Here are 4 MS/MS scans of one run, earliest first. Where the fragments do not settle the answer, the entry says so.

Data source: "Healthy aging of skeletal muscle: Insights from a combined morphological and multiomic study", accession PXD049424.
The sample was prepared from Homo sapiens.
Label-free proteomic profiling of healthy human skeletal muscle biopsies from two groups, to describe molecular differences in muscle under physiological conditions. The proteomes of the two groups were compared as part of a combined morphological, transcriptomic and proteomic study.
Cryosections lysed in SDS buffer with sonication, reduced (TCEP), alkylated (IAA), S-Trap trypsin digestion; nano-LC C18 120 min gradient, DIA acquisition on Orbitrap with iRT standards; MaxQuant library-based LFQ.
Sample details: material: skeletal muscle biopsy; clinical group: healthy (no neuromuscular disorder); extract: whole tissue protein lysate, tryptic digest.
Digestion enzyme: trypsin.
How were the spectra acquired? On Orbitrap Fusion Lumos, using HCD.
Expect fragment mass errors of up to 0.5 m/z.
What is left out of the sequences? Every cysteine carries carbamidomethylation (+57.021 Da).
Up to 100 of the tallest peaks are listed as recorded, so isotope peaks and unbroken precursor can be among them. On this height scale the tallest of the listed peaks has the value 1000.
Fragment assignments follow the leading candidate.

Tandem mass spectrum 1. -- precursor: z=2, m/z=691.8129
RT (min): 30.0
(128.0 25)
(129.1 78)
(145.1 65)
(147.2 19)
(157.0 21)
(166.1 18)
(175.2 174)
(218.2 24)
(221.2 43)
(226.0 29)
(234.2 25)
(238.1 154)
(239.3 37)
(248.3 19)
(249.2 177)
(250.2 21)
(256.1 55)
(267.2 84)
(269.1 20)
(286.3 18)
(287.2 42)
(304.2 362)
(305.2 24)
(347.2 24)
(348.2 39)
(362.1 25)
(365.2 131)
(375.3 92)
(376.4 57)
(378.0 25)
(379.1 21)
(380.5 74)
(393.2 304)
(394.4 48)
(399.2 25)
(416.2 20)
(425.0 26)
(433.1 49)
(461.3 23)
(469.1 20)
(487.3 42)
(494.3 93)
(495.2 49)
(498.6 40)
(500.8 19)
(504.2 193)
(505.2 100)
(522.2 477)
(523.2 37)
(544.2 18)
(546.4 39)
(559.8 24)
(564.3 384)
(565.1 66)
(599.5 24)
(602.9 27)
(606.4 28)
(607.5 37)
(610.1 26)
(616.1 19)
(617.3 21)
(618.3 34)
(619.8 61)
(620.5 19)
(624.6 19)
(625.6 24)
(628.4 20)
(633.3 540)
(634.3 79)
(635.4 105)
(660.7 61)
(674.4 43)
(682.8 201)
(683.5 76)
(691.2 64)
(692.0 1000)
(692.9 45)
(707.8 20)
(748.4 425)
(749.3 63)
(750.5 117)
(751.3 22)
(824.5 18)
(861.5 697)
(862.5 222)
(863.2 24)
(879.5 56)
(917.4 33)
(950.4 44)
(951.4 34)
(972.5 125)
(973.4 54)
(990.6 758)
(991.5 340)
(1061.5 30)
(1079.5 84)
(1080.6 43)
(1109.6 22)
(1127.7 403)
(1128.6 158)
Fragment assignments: 175.2 y1 +R, 304.2 y2 +E, 633.3 y5 +EAE, 748.4 y6 +D, 861.5 y7 +L, 990.6 y8 +E, 1127.7 y9 +H, 564.3 y9++, 256.1 b2 +(+27.99)-VQ, 393.2 b3 +H, 522.2 b4 +E, 635.4 b5 +L, 750.5 b6 +D, 879.5 b7 +E, 950.4 b8 +A, 1079.5 b9 +E, 286.3 y2-H2O, 287.2 y2-NH3, 972.5 y8-H2O, 1109.6 y9-H2O, 238.1 b2-H2O, 375.3 b3-H2O, 617.3 b5-H2O, 618.3 b5-NH3, 1061.5 b9-H2O, 365.2 a3, 494.3 a4, 504.2 y4 or b4-H2O, 682.8 prec-H2O++, 394.4 b3 M+1, 523.2 b4 M+1, 634.3 y5 M+1, 749.3 y6 M+1, 751.3 b6 M+1, 951.4 b8 M+1, 991.5 y8 M+1, 1080.6 b9 M+1, 1128.6 y9 M+1
Suggested sequence: (+27.99)-VQHELDEAEER
P(correct): 90%
Other candidates: none in contention
Formula: C56H87N17O24
Precursor error: +0.2 ppm
Observed mass: 1381.611 Da

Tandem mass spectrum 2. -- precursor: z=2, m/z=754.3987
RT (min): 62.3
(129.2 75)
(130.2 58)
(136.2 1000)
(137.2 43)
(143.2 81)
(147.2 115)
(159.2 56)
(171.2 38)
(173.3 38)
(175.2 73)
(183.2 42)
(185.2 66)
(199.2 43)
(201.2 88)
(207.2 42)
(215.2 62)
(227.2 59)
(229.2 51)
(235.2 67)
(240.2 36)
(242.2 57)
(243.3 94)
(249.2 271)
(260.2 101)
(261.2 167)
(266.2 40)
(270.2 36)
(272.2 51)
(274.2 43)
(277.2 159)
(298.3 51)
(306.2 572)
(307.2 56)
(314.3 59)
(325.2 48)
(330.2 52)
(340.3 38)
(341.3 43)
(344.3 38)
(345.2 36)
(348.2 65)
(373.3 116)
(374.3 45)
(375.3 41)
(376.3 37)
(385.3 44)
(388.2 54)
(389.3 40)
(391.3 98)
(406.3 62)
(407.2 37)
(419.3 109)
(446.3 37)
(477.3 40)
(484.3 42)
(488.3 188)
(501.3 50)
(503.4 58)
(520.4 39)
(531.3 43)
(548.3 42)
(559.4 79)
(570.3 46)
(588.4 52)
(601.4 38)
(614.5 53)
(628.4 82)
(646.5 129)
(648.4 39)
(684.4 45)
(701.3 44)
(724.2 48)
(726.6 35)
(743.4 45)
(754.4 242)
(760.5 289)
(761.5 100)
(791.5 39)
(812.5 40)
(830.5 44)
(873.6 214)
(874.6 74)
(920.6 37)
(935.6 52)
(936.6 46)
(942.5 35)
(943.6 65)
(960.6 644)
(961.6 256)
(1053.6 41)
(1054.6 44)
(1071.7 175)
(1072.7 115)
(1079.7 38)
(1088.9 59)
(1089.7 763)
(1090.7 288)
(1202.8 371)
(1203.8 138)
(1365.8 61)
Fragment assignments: 147.2 y1 +K, 260.2 y2 +L, 373.3 y3 +L, 488.3 y4 +D, 559.4 y5 +A, 646.5 y6 +S, 760.5 y7 +N, 873.6 y8 +L, 960.6 y9 +S, 1089.7 y10 +Q(+0.98), 1202.8 y11 +L, 1365.8 y12 +Y, 143.2 b2 +AA, 306.2 b3 +Y, 419.3 b4 +L, 548.3 b5 +Q(+0.98), 129.2 y1-H2O, 242.2 y2-H2O, 243.3 y2-NH3, 628.4 y6-H2O, 743.4 y7-NH3, 942.5 y9-H2O, 943.6 y9-NH3, 1071.7 y10-H2O, 531.3 b5-NH3, 391.3 a4, 520.4 a5, 136.2 imm. Y, 761.5 y7 M+1, 874.6 y8 M+1, 961.6 y9 M+1, 1090.7 y10 M+1, 1203.8 y11 M+1
Suggested sequence: AAYLQ(+0.98)SLNSADLLK
P(correct): 99%
Other candidates: none in contention
Formula: C67H110N16O23
Precursor error: -6.7 ppm
Observed mass: 1506.783 Da

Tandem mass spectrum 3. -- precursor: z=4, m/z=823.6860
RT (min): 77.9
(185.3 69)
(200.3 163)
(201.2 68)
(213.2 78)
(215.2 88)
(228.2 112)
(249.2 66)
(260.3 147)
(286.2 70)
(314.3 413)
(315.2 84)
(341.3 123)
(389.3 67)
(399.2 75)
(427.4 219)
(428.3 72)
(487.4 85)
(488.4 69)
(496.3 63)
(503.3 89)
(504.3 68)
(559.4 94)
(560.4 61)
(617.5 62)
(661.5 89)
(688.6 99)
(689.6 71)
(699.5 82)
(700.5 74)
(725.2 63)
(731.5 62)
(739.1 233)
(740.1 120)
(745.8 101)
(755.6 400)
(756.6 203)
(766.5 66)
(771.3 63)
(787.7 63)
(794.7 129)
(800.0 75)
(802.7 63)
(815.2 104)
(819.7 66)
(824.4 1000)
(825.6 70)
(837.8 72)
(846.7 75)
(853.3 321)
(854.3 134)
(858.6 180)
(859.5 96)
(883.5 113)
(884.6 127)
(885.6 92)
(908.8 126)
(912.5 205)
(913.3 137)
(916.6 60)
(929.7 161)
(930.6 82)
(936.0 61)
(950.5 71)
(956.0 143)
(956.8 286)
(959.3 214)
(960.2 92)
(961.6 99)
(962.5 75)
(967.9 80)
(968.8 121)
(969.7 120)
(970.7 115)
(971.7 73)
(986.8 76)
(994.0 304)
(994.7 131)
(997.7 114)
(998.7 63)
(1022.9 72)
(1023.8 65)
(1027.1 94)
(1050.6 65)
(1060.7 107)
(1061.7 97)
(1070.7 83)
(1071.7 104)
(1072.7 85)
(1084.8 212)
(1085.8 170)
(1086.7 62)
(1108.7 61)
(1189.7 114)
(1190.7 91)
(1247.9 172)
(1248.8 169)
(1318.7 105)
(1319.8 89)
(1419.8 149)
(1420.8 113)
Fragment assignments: 260.3 y2 +LK, 389.3 y3 +E, 488.4 y4 +V, 559.4 y5 +A, 755.6 y7 +PV, 884.6 y8 +E, 997.7 y9 +L, 1084.8 y10 +S, 1247.9 y11 +Y, 688.6 y12++ +K, 794.7 y14++ +PD, 908.8 y16++ +PM, 986.8 y18++ +GV, 956.0 y26+++, 994.0 y27+++ +L, 215.2 b2 +(+27.99)-SV, 314.3 b3 +V, 427.4 b4 +L, 1108.7 b10, 739.1 b14++, 787.7 b15++ +P, 853.3 b16++ +M, 959.3 b18++ +PD, 286.2 a3, 617.5 a6, 428.3 b4 M+1, 756.6 y7 M+1, 885.6 y8 M+1, 998.7 y9 M+1, 1085.8 y10 M+1, 1248.8 y11 M+1
Suggested sequence: (+27.99)-SVVLMSHLGRPDGVPMPDKYSLEPVAVELK
P(correct): 85%
Other candidates: none of these (confidence 15%)
Formula: C147H239N37O44S2
Precursor error: +3.2 ppm
Protein: Phosphoglycerate kinase 1 (PGK1, P00558)
Position in protein: 57-86
Observed mass: 3290.715 Da

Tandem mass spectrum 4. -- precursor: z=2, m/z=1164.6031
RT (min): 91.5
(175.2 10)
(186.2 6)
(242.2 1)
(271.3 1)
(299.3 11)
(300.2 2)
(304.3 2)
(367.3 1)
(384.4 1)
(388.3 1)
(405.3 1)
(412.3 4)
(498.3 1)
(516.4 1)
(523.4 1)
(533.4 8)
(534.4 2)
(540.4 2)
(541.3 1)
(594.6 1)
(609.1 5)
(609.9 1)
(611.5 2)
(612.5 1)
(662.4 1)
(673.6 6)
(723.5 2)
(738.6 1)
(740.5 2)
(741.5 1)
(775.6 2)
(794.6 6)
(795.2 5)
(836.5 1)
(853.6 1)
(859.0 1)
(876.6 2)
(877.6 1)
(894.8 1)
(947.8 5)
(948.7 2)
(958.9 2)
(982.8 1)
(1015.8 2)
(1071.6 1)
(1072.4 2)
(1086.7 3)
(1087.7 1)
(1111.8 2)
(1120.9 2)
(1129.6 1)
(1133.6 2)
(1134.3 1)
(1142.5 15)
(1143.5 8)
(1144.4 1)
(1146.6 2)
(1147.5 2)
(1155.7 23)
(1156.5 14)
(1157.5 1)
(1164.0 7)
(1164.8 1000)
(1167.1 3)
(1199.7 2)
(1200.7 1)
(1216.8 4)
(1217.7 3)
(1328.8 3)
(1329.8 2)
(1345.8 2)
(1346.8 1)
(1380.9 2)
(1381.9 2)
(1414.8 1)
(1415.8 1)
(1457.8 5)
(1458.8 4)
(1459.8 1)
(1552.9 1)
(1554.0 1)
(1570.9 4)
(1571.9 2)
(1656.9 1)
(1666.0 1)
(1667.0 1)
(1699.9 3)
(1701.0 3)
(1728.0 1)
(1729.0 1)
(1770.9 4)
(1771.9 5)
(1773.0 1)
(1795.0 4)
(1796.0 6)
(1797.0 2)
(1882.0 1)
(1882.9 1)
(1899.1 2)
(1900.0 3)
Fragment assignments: 175.2 y1 +R, 304.3 y2 +E, 405.3 y3 +T, 533.4 y4 +Q, 662.4 y5 +E, 775.6 y6 +L, 876.6 y7 +T, 1216.8 y10 +LRA, 609.1 y10++, 1345.8 y11 +E, 673.6 y11++, 794.6 y13++ +IE, 859.0 y14++ +E, 894.8 y15++ +A, 1071.6 y18++ +LLQ, 186.2 b2 +AN, 299.3 b3 +L, 412.3 b4 +L, 540.4 b5 +Q, 611.5 b6 +A, 740.5 b7 +E, 853.6 b8 +I, 1380.9 b12, 1552.9 b14 +AT, 1666.0 b15 +L, 1795.0 b16 +E, 388.3 y3-NH3, 516.4 y4-NH3, 1086.7 y9-NH3, 1199.7 y10-NH3, 1328.8 y11-NH3, 1457.8 y12-NH3, 1570.9 y13-NH3, 1699.9 y14-NH3, 1770.9 y15-NH3, 1899.1 y16-NH3, 523.4 b5-NH3, 723.5 b7-NH3, 836.5 b8-NH3, 271.3 a3, 384.4 a4, 534.4 y4 M+1, 741.5 b7 M+1, 877.6 y7 M+1, 1087.7 y9-NH3 M+1, 1200.7 y10-NH3 M+1, 1217.7 y10 M+1, 1329.8 y11-NH3 M+1, 1346.8 y11 M+1, 1381.9 b12 M+1, 1458.8 y12-NH3 M+1, 1554.0 b14 M+1, 1571.9 y13-NH3 M+1, 1667.0 b15 M+1, 1701.0 y14-NH3 M+1, 1771.9 y15-NH3 M+1, 1796.0 b16 M+1, 1900.0 y16-NH3 M+1
Suggested sequence: ANLLQAEIEELRATLEQTER as its M+1 isotope
P(correct): 25%
Other candidates: ANLLQAEIEELRATLEQ(+0.98)TER (confidence 5%); none of these (confidence 70%)
Observed mass: 2327.192 Da (M+1 peak)